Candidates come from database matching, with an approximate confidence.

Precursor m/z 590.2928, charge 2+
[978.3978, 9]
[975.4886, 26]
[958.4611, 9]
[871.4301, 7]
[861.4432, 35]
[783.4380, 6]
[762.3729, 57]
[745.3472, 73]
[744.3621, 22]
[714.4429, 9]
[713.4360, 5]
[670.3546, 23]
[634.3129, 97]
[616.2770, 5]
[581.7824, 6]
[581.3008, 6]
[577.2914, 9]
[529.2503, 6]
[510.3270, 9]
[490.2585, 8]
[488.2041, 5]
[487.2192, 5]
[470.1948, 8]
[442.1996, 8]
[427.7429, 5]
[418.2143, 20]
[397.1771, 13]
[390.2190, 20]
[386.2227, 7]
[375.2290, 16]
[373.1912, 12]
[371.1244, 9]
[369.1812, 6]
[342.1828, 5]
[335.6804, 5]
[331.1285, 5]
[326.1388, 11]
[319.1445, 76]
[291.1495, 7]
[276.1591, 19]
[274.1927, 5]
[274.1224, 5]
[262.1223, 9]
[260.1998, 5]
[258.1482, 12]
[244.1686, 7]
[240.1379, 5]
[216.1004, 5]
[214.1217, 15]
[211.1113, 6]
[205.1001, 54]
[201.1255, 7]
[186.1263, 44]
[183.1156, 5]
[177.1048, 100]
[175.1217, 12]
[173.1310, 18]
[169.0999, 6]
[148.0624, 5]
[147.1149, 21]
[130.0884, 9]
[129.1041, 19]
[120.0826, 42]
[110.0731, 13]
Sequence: GFNVQGSDVEK (0.99)
PTMs: none
Calculated monoisotopic mass: 1178.5568 Da
Precursor error: +12.1 ppm
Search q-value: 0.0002
Source protein: UDP-N-acetylmuramate--L-alanine ligase (murC, A0AAW8RB66)
Protein positions: 28-38
Measured neutral mass: 1178.571 Da
Fragment ions:
immonium F 120.0826
y1-H2O 129.1041
y1-NH3 130.0884
y1 147.1149
a2 177.1048
int. NV-CO 186.1263
b2 205.1001
int. NV 214.1217
y2-H2O 258.1482
int. FN 262.1223
y2 276.1591
a3 291.1495
b3 319.1445
int. NVQ 342.1828
y3 375.2290
a4 390.2190
b4 418.2143
y4 490.2585
b5-NH3 529.2503
y5 577.2914
p-NH3^2 581.7824
y6 634.3129
y7-H2O 744.3621
y7-NH3 745.3472
y7 762.3729
y8 861.4432
y9-NH3 958.4611
y9 975.4886

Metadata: Recorded for this sample: material: bacterial cells; medium: meat simulation medium; time: exponential growth phase. Protease used: trypsin. The instrument was Q Exactive HF-X, and the fragmentation method was HCD.